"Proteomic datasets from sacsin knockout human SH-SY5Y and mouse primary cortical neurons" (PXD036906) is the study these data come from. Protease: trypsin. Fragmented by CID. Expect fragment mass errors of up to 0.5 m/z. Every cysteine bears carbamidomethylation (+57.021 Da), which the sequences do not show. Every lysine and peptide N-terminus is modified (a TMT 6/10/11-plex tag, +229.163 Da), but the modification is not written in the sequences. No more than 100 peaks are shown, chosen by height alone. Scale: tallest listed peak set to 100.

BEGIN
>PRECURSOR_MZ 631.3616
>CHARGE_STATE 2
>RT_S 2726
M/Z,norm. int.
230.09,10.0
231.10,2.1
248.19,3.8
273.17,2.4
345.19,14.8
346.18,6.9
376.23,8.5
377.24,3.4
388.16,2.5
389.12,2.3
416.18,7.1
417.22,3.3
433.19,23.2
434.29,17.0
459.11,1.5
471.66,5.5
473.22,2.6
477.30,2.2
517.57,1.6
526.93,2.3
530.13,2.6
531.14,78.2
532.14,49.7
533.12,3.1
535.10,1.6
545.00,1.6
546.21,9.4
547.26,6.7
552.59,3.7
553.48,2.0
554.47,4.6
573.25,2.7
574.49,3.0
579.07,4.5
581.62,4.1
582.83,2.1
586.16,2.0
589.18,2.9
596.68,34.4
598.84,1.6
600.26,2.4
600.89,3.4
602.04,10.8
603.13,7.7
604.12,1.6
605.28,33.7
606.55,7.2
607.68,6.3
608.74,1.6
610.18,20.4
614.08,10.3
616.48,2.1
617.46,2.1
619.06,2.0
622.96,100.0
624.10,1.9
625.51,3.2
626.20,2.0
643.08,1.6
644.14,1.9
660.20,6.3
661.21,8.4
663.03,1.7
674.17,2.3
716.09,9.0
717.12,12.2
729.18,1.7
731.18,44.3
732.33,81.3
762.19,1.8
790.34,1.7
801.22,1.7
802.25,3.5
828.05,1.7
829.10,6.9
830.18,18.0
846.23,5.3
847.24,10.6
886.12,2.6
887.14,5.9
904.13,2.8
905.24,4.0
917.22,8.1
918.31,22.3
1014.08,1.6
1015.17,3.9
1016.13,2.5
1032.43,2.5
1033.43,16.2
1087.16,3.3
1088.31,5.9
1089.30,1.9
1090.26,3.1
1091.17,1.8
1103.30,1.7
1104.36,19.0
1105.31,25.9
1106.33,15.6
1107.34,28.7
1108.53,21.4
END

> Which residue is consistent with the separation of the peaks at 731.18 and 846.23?
The gap equals 115.05 and corresponds to aspartate (D), which has a residue mass of 115.03.

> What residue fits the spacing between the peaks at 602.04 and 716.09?
Between the peaks lies a gap of 114.05, matching asparagine (N), for which the residue mass is 114.04.

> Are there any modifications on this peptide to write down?
No modification to report.

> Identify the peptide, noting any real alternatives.
DADANLGK - 99%

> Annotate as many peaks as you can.
y1: 376.23
y2: 433.19
y3: 546.21
y4: 660.20
y5: 731.18
y6: 846.23
y7: 917.22
b1: 345.19
b3: 531.14
b4: 602.04
b5: 716.09
a2: 388.16